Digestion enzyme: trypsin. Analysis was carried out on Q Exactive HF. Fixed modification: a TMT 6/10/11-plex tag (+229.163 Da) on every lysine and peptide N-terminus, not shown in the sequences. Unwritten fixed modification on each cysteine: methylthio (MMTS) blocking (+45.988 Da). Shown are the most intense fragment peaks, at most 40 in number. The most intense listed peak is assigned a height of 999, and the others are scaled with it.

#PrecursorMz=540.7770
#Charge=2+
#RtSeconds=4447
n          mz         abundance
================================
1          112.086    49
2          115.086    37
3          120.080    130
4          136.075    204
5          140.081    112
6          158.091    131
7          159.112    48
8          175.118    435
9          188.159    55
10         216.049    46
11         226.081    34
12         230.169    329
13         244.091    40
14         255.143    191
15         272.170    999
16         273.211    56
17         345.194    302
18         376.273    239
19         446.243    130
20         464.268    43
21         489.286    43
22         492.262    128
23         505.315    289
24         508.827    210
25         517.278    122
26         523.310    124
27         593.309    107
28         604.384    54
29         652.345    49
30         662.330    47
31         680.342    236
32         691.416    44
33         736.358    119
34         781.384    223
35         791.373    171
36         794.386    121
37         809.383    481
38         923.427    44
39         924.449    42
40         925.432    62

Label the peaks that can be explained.
112.086 R-NH3 immonium | 120.080 F immonium | 158.091 y1-NH3 | 175.118 y1 | 230.169 tag ion | 255.143 y2-NH3 | 272.170 y2 | 345.194 b1 | 464.268 a2 | 492.262 b2 | 593.309 b3 | 652.345 a4 | 662.330 b4-H2O | 680.342 b4 | 736.358 y6 | 781.384 a5 | 791.373 b5-H2O | 809.383 b5

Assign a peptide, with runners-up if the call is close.
#1 DFTSEPR	confident, 99%

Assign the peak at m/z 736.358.
m/z 736.358 = y6; the last 6 residues (FTSEPR), charge 1+.

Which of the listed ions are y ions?
y1, y2 and y6.